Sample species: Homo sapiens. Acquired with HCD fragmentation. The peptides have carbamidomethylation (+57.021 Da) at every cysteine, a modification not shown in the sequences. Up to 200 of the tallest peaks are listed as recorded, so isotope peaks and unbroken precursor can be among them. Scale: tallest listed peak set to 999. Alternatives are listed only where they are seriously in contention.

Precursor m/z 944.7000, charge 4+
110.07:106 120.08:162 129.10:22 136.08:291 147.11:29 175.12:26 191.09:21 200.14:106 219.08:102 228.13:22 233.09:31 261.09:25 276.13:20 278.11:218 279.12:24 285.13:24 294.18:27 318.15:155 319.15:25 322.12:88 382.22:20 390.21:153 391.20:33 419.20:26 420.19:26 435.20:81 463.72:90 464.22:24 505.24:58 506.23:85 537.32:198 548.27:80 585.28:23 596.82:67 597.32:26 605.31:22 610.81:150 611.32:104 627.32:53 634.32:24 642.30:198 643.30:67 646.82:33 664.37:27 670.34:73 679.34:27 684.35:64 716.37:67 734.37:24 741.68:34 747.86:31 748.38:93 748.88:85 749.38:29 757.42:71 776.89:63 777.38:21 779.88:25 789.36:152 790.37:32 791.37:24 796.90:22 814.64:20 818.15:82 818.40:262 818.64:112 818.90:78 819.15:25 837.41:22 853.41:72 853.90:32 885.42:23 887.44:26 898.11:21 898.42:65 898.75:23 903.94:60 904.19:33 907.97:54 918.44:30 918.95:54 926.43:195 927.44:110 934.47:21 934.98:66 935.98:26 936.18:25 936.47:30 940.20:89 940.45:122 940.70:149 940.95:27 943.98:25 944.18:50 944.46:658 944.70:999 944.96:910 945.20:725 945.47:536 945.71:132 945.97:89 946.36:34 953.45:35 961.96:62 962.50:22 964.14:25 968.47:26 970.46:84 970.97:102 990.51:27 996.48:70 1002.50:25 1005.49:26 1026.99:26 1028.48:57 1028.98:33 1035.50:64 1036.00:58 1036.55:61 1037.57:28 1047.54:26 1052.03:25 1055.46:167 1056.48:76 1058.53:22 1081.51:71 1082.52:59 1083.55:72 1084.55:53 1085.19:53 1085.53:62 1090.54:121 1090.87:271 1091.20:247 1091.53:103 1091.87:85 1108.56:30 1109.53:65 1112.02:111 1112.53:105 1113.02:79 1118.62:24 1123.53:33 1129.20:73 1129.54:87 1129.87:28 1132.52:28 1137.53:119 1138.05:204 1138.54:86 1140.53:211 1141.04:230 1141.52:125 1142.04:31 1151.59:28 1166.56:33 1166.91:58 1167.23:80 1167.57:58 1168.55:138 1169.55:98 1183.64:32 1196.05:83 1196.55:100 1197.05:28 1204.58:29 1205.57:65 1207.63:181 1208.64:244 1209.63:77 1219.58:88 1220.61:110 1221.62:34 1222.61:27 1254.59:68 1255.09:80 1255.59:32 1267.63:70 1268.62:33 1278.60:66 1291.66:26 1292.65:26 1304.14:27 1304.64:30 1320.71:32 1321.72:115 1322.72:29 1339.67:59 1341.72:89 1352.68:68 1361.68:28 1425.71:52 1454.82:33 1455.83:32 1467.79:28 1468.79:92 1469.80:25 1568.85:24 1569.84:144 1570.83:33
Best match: YNLDPQRPVHFQGPADSFFGYAVLEHFHDNTR via the M+1 peak, probability 90%
Modified residues: none; Intensity explained: 59%; Cleavages seen: 23 of 31; Protein's organism: Homo sapiens
Peaks accounted for: y1 = 175.12; y3 = 390.21; y4 = 505.24; y5 = 642.30; y6 = 789.36; y7 = 926.43; y7++ = 463.72; y8 = 1055.46; y9 = 1168.55; y10 = 1267.63; y10++ = 634.32; y13++ = 779.88; y14++ = 853.41; y16++ = 970.46; y19++ = 1112.02; y19+++ = 741.68; y20++ = 1140.53; y21++ = 1204.58; y28+++ = 1090.54; y30+++ = 1166.56; b2 = 278.11; b3 = 391.20; b4 = 506.23; b7 = 887.44; b9 = 1083.55; b10 = 1220.61; b10++ = 610.81; b11++ = 684.35; b12++ = 748.38; b13++ = 776.89; b16++ = 918.44; b17++ = 961.96; b18++ = 1035.50; b20++ = 1137.53; b22++ = 1254.59; b23++ = 1304.14; b28+++ = 1090.87; b29+++ = 1129.20; y21-NH3++ = 1196.05; b2-NH3 = 261.09; b5-H2O = 585.28; b17-NH3++ = 953.45; b18-NH3++ = 1026.99; parent-NH3++++ = 940.20; parent++++ = 944.46; int. NL-CO = 200.14; int. NL = 228.13; int. FQ = 276.13; int. HF = 285.13; int. PQR = 382.22; H immonium = 110.07; F immonium = 120.08; Y immonium = 136.08; b2 13C = 279.12; y7++ 13C = 464.22; b10++ 13C = 611.32; y5 13C = 643.30; b12++ 13C = 748.88; b12++ 13C2 = 749.38; b13++ 13C = 777.38; y6 13C = 790.37; y6 13C2 = 791.37; y14++ 13C = 853.90; parent-NH3++++ 13C = 940.45; parent-NH3++++ 13C2 = 940.70; parent-NH3++++ 13C3 = 940.95; parent++++ 13C = 944.70; parent++++ 13C2 = 944.96; parent++++ 13C3 = 945.20; y16++ 13C = 970.97; b18++ 13C = 1036.00; b9 13C = 1084.55; b28+++ 13C = 1091.20; b28+++ 13C2 = 1091.53; b28+++ 13C3 = 1091.87; y19++ 13C = 1112.53; b29+++ 13C = 1129.54; b29+++ 13C2 = 1129.87; y20++ 13C = 1141.04; y9 13C = 1169.55; y21-NH3++ 13C = 1196.55; y21-NH3++ 13C2 = 1197.05; b10 13C = 1221.62; b10 13C2 = 1222.61; b22++ 13C = 1255.09; b22++ 13C2 = 1255.59; b23++ 13C = 1304.64